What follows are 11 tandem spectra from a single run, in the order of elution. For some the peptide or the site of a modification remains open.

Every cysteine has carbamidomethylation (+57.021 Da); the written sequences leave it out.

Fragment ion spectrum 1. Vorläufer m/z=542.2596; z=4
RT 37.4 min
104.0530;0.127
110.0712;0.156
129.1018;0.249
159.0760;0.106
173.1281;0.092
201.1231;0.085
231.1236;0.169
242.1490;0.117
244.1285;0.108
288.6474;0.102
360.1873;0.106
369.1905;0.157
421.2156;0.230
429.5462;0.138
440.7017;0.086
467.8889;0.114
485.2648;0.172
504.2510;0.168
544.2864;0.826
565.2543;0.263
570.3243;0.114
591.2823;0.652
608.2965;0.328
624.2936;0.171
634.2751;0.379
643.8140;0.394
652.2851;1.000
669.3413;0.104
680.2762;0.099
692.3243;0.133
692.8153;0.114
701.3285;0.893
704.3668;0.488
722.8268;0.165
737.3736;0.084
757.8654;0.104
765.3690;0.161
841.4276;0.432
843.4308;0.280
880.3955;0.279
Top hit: YRGMGSLDAMDKHLSSQNR [99%]
Fragment assignments: 652.2851 is b6; 701.3285 is y12^2+; 591.2823 is y5; 704.3668 is y6; 841.4276 is y7; 643.8140 is y11^2+; 634.2751 is b6-H2O; 608.2965 is y10^2+; 880.3955 is b8; 565.2543 is b5; 421.2156 is y7^2+; 485.2648 is y8^2+; 624.2936 is a6; 504.2510 is y4; 722.8268 is b13-H2O^2+; 765.3690 is b7; 110.0712 is imm(H); 429.5462 is y11^3+; 692.3243 is y12-H2O^2+; 104.0530 is imm(M); 692.8153 is y12-NH3^2+; 467.8889 is y12^3+; 244.1285 is internal-DK; 757.8654 is y13^2+; 173.1281 is internal-SL-CO; 440.7017 is b8^2+; 201.1231 is internal-SL; 737.3736 is a7

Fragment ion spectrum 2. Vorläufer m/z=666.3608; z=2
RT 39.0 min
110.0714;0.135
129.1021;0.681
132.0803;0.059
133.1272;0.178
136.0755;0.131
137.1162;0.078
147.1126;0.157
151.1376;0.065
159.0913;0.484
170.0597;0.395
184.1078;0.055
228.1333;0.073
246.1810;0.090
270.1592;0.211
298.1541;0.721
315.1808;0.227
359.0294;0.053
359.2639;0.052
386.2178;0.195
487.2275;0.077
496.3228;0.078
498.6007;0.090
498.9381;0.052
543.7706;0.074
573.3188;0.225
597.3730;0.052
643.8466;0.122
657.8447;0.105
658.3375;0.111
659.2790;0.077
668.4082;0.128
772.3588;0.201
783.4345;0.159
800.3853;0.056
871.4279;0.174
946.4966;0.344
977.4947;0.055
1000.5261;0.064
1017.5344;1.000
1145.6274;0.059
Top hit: WKAYDATHLVK [99%]
Fragment assignments: 1017.5344 is y9; 298.1541 is b2-NH3; 129.1021 is y1-H2O; 159.0913 is imm(W); 946.4966 is y8; 315.1808 is b2; 573.3188 is y10^2+; 386.2178 is b3; 783.4345 is y7; 147.1126 is y1; 110.0714 is imm(H); 136.0755 is imm(Y); 668.4082 is y6; 657.8447 is precursor-NH3^2+; 246.1810 is y2; 496.3228 is y4; 487.2275 is b8^2+; 543.7706 is b9^2+; 1145.6274 is y10; 359.2639 is y3; 597.3730 is y5

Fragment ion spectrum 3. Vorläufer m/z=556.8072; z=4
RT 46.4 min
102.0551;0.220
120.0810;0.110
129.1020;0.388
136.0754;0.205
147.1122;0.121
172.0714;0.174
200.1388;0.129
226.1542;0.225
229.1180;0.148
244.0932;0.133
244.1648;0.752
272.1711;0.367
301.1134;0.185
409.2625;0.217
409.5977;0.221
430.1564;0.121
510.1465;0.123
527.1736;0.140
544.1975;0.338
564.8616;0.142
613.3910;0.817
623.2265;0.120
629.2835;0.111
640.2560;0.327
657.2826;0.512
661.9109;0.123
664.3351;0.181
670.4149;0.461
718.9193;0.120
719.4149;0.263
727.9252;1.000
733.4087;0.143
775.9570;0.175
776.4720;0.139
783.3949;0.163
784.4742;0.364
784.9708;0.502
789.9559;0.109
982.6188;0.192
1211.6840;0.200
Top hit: NGEENIIDNPYLRPVKKPK [99%]
Fragment assignments: 727.9252 is y12^2+; 613.3910 is y10^2+; 244.1648 is y2; 657.2826 is b6; 784.9708 is y13^2+ iso1; 670.4149 is y11^2+; 129.1020 is y1-H2O; 784.4742 is y13^2+; 544.1975 is b5; 640.2560 is b6-NH3; 719.4149 is y12-NH3^2+; 226.1542 is y2-H2O; 409.5977 is y10^3+ iso1; 102.0551 is imm(E); 409.2625 is y10^3+; 136.0754 is imm(Y); 301.1134 is b3; 775.9570 is y13-NH3^2+; 172.0714 is b2; 229.1180 is internal-ID; 564.8616 is y9^2+; 527.1736 is b5-NH3; 244.0932 is internal-EN; 430.1564 is b4; 147.1122 is y1; 718.9193 is y12-H2O^2+; 629.2835 is a6

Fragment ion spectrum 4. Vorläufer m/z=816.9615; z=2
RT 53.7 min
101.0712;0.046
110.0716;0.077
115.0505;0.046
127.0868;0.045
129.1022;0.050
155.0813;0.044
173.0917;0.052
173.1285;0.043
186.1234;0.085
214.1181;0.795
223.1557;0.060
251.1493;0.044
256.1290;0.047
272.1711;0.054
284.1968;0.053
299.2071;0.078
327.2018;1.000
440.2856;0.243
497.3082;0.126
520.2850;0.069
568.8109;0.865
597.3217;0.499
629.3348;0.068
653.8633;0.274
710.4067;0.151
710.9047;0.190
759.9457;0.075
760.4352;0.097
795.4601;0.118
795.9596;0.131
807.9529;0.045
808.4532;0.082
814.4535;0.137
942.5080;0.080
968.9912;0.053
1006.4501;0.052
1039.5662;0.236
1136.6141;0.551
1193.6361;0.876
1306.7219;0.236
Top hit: (+43.01)-AVLLGPPGAGKGTQAPR [99%]
Fragment assignments: 327.2018 is b3; 1193.6361 is y13; 568.8109 is y12^2+; 214.1181 is b2; 1136.6141 is y12; 597.3217 is y13^2+; 653.8633 is y14^2+; 440.2856 is b4; 1306.7219 is y14; 1039.5662 is y11; 710.9047 is y15^2+ iso1; 710.4067 is y15^2+; 814.4535 is y8; 497.3082 is b5; 186.1234 is a2; 808.4532 is precursor-NH3^2+; 942.5080 is y10; 299.2071 is a3; 759.9457 is y16^2+; 520.2850 is y11^2+; 629.3348 is y6; 272.1711 is y2; 284.1968 is internal-LLG; 115.0505 is b1; 101.0712 is imm(Q); 807.9529 is precursor-H2O^2+; 127.0868 is internal-GP-CO; 155.0813 is internal-GP

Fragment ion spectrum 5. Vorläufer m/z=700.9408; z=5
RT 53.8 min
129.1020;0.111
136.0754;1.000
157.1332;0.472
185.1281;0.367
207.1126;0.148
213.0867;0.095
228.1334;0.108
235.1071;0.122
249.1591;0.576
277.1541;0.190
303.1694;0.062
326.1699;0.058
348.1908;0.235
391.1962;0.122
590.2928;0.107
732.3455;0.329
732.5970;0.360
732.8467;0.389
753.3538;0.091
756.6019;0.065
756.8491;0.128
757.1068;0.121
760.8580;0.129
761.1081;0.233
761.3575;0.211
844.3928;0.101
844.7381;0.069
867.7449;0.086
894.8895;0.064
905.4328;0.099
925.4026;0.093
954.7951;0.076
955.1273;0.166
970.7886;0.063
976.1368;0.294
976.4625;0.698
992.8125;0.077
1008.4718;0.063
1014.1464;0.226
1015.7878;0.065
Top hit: LAYINPDLALEEKNKGNECFQKGDYPQAM(+15.99)K [90%]
Fragment assignments: 136.0754 is imm(Y); 976.4625 is y25^3+ iso1; 157.1332 is a2; 185.1281 is b2; 976.1368 is y25^3+; 348.1908 is b3; 1014.1464 is y26^3+; 391.1962 is internal-YIN; 129.1020 is y1-H2O; 590.2928 is y5; 905.4328 is y23^3+; 925.4026 is y8; 753.3538 is y6; 867.7449 is y22^3+; 894.8895 is y15^2+; 326.1699 is internal-PDL

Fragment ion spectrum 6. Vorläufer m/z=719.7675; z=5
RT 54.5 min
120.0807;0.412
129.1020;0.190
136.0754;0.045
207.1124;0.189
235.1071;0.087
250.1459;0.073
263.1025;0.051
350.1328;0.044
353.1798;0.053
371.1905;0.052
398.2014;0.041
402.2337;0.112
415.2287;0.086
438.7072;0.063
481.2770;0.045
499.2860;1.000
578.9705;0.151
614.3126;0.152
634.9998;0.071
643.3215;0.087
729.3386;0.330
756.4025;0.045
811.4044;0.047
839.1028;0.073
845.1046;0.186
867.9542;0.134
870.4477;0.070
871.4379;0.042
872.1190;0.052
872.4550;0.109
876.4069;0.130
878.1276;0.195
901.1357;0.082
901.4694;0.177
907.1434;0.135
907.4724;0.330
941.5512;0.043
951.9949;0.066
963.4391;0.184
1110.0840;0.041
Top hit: KTGQPMINLYTDRETGKLKGEATVSFDDPPSAK [90%]
Fragment assignments: 499.2860 is y5; 120.0807 is imm(F); 729.3386 is y7; 907.4724 is b25^3+ iso1; 878.1276 is b24^3+; 129.1020 is y1-H2O; 207.1124 is internal-SF-CO; 845.1046 is b23^3+; 963.4391 is y9; 614.3126 is y6; 907.1434 is b25^3+; 876.4069 is y8; 402.2337 is y4; 643.3215 is b6; 235.1071 is internal-SF; 415.2287 is b4; 250.1459 is y5^2+; 870.4477 is b8; 438.7072 is y8^2+; 353.1798 is internal-PPSA; 263.1025 is internal-FD; 756.4025 is b7; 136.0754 is imm(Y); 481.2770 is y5-H2O; 350.1328 is internal-SFD; 871.4379 is y24^3+; 398.2014 is b4-NH3

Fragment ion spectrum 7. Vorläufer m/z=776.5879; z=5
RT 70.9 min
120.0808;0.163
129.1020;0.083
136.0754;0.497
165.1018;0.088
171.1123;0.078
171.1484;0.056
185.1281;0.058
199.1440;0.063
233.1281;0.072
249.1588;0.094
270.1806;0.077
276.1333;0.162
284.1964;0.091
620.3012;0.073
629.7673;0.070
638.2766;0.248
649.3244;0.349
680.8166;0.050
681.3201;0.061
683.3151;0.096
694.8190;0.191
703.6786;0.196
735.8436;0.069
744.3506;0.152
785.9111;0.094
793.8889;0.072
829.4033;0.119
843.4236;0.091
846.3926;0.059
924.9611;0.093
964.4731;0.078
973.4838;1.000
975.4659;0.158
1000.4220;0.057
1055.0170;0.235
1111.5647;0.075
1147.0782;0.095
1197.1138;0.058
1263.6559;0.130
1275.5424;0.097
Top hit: FQTKDPEEQGDIVVALYPYDGIHPDDLSFKKGEK [90%]
Fragment assignments: 973.4838 is y17^2+; 136.0754 is imm(Y); 649.3244 is y17^3+; 638.2766 is b11^2+; 1055.0170 is y18^2+; 703.6786 is y18^3+; 694.8190 is b12^2+; 120.0808 is imm(F); 276.1333 is b2; 744.3506 is b13^2+; 1263.6559 is y11; 829.4033 is b15^2+; 1275.5424 is b11; 683.3151 is internal-PYDGIH; 1147.0782 is y20^2+; 785.9111 is y14^2+; 924.9611 is y16^2+; 284.1964 is internal-VAL; 843.4236 is y15^2+; 129.1020 is y1-H2O; 171.1123 is internal-VA; 964.4731 is y17-H2O^2+; 270.1806 is internal-VVA; 1111.5647 is y19^2+; 620.3012 is b5; 793.8889 is b14^2+; 629.7673 is b11-NH3^2+; 735.8436 is b13-NH3^2+; 199.1440 is internal-VV; 846.3926 is b7; 185.1281 is internal-AL; 171.1484 is internal-VV-CO

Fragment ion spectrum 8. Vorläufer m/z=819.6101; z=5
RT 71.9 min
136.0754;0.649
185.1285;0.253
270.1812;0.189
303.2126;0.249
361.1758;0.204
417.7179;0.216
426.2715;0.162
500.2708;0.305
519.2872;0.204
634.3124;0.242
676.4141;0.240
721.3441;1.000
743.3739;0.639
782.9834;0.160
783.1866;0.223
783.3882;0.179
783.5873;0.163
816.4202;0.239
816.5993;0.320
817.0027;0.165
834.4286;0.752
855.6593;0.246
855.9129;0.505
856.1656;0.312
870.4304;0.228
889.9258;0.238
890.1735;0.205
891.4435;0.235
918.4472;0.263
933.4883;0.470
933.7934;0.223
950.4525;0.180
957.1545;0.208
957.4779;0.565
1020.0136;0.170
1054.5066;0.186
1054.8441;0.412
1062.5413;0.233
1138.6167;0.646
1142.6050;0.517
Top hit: LALQLHPDRNPDDPQAQEKFQDLGAAYEVLSDSEKR [90%]
Fragment assignments: 721.3441 is y6; 834.4286 is y7; 136.0754 is imm(Y); 743.3739 is b13^2+; 933.4883 is y8; 1054.8441 is b28^3+ iso1; 185.1285 is b2; 303.2126 is y2; 634.3124 is y5; 676.4141 is b6; 816.4202 is y7-H2O; 891.4435 is b16^2+; 1062.5413 is y9; 870.4304 is y23^3+; 417.7179 is y7^2+; 361.1758 is y6^2+; 519.2872 is y4; 1054.5066 is b28^3+; 783.3882 is b14-NH3^2+; 426.2715 is b4

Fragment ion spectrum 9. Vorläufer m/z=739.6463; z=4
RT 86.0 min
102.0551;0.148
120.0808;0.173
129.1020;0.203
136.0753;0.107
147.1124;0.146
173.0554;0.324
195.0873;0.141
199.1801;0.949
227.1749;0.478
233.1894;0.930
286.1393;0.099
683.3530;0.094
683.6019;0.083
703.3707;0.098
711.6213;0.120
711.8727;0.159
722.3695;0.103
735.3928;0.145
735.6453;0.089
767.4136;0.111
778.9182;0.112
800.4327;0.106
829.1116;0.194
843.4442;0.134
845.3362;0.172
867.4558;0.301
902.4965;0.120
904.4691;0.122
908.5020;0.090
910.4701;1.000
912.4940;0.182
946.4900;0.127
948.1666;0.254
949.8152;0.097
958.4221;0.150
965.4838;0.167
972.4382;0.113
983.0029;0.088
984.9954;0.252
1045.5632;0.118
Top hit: LLEDSVSRLEKEIEVLERGDSAPATAK [90%]
Fragment assignments: 910.4701 is y25^3+; 199.1801 is a2; 227.1749 is b2; 173.0554 is internal-GD; 867.4558 is y24^3+; 948.1666 is y26^3+; 129.1020 is y1-H2O; 829.1116 is y23^3+; 102.0551 is imm(E); 147.1124 is y1; 735.3928 is precursor-NH3^4+; 843.4442 is y16^2+; 778.9182 is y15^2+; 722.3695 is y14^2+; 735.6453 is precursor-NH3^4+ iso1

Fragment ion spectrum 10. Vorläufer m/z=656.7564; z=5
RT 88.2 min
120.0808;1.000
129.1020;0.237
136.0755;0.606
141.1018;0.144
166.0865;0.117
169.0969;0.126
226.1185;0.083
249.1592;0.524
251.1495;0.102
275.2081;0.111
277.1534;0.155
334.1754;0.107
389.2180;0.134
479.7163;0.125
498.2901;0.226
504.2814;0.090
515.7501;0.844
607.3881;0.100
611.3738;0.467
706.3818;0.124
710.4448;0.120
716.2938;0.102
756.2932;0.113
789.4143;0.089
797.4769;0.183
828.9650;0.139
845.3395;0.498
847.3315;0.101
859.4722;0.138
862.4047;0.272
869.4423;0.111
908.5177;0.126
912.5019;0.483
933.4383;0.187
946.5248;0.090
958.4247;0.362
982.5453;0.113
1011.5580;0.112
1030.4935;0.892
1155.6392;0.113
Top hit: LYGFPYKIPAVVVEKDAVFIPAGWDNDKK [90%]
Fragment assignments: 120.0808 is imm(F); 1030.4935 is y9; 515.7501 is y9^2+; 136.0755 is imm(Y); 249.1592 is a2; 862.4047 is y7; 129.1020 is y1-H2O; 933.4383 is y8; 277.1534 is b2; 141.1018 is internal-PA-CO; 389.2180 is internal-PYK; 169.0969 is internal-PA; 982.5453 is b8; 275.2081 is y2; 869.4423 is b7; 334.1754 is b3; 504.2814 is y4; 226.1185 is internal-PAG

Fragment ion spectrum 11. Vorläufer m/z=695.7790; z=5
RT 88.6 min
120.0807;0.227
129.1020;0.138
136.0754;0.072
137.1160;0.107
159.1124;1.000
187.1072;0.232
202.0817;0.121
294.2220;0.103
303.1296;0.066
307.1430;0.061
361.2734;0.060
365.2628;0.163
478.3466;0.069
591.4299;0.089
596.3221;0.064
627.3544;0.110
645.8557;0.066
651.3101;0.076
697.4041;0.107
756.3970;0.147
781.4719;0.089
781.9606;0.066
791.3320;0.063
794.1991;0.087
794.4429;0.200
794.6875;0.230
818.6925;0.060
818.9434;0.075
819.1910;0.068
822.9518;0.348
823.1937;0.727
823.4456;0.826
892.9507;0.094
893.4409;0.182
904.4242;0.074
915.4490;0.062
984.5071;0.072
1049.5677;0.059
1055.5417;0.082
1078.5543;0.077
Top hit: SVDGPIRLPIVDKYKDMGTVVLGKLESGSICK [60%]
Fragment assignments: 159.1124 is a2; 187.1072 is b2; 893.4409 is y8; 129.1020 is y1-H2O; 1078.5543 is y10; 651.3101 is y6; 136.0754 is imm(Y); 984.5071 is b18-NH3^2+; 645.8557 is y12^2+; 596.3221 is y11^2+; 307.1430 is y2

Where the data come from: Sample from Homo sapiens. Sample conditions: extract: whole proteome; method: triplex SILAC (light/medium/heavy), basic reversed-phase fractionation, Q Exactive; silac mix: light lenalidomide 1 uM, medium lenalidomide 10 uM, heavy DMSO; fraction: 08. Proteolytic enzyme: trypsin. The data were collected using HCD fragmentation.